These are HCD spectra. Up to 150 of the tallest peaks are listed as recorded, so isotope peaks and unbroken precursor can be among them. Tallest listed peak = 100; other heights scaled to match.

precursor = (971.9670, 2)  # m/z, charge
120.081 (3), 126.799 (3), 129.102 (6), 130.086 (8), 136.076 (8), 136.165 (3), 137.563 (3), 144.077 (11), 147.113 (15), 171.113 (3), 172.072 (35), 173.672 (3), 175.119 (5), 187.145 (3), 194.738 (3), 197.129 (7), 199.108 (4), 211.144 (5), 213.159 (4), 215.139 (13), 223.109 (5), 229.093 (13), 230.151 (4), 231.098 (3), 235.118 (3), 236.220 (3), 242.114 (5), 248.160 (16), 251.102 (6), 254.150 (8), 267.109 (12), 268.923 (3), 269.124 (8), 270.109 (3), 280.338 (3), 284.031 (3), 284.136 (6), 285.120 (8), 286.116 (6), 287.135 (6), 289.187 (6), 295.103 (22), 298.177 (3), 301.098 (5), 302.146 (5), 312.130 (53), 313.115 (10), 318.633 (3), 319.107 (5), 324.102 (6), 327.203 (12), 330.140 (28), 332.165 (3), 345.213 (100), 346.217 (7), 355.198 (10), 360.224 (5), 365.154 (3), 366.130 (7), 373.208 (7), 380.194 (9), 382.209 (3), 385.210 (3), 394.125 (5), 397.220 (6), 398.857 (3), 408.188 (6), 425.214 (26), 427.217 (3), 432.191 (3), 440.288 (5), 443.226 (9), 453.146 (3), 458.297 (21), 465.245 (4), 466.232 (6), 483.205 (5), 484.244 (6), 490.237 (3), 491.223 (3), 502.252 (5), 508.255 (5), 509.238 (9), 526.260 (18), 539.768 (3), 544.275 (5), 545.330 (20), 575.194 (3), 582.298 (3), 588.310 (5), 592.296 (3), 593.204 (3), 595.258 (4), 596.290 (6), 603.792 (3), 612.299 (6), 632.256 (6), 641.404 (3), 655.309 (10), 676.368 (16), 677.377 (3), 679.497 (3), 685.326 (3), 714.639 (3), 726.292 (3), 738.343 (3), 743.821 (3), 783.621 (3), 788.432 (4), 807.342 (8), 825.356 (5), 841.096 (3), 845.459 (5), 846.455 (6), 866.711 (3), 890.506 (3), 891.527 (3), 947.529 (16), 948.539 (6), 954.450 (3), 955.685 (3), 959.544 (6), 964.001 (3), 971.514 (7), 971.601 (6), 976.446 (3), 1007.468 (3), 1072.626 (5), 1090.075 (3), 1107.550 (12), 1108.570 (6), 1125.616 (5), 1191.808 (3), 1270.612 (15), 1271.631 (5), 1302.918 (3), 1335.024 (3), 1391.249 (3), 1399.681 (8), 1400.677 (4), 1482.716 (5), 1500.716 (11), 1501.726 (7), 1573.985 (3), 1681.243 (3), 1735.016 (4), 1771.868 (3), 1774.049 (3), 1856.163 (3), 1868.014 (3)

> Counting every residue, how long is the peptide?
Its length is 17 residues.

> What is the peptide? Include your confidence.
[+43.0058]-QGTLTEYC[+57.0215]GTLMSLPTK
P(correct): 99%

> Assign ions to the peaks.
147.113  y1
248.160  y2
345.213  y3
458.297  y4
545.330  y5
676.368  y6
890.506  y8
947.529  y9
1107.550  y10
1270.612  y11
1399.681  y12
1500.716  y13
1771.868  y16
172.072  b1
229.093  b2
330.140  b3
443.226  b4
544.275  b5
129.102  y1-H2O
130.086  y1-NH3
230.151  y2-H2O
327.203  y3-H2O
440.288  y4-H2O
1482.716  y13-H2O
312.130  b3-H2O
313.115  b3-NH3
425.214  b4-H2O
526.260  b5-H2O
655.309  b6-H2O
144.077  a1
302.146  a3
171.113  int. PT-CO
187.145  int. TL-CO
197.129  int. TL-H2O
199.108  int. PT
211.144  int. LP
215.139  int. TL
231.098  int. TE
298.177  int. SLP
301.098  int. C[+57.0215]GT-H2O
319.107  int. C[+57.0215]GT
324.102  int. YC[+57.0215]
332.165  int. LMS
373.208  int. GTLT
432.191  int. C[+57.0215]GTL
453.146  int. EYC[+57.0215]
136.076  immonium Y
346.217  y3 iso1
677.377  y6 iso1
948.539  y9 iso1
1400.677  y12 iso1
1501.726  y13 iso1